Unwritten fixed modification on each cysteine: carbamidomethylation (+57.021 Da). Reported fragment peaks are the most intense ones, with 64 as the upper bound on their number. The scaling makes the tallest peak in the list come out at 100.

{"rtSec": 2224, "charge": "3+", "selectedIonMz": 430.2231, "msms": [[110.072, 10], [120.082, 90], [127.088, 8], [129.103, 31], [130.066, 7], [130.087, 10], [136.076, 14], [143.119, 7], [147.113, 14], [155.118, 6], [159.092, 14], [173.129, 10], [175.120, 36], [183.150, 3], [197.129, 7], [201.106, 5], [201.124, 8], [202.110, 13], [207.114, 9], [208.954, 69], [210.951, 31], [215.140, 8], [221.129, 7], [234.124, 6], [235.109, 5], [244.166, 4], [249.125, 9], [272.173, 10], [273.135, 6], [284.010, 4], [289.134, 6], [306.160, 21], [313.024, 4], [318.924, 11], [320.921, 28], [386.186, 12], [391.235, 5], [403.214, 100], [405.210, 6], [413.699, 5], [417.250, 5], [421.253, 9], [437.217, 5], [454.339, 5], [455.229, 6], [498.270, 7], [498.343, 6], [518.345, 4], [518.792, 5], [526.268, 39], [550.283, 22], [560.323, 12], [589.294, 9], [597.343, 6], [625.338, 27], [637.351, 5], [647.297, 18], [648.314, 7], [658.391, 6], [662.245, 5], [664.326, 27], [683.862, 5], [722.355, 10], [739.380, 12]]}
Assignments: 120.082 [immonium F]; 136.076 [immonium Y]; 175.120 [y1]; 202.110 [y3++]; 207.114 [internal YA-CO]; 235.109 [internal YA]; 289.134 [y2-NH3]; 306.160 [y2]; 386.186 [y3-NH3]; 403.214 [y3]; 437.217 [b3-H2O]; 455.229 [b3]; 498.270 [a4]; 526.268 [b4]; 550.283 [y4]; 597.343 [a5]; 625.338 [b5]; 647.297 [y5-NH3]; 664.326 [y5]; 722.355 [b6-NH3]; 739.380 [b6]
Match: KYYAVNFPMR (99%)
PTMs: none
Formula: C61H89N15O14S
Error: +3.1 ppm
Intensity explained: 53%
Protein match: Histone deacetylase 2 (HDAC2, Q92769)
Residues the ladder does not order: K1-Y3

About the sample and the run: In terms of species, the sample is from Homo sapiens. The fragmentation method was HCD.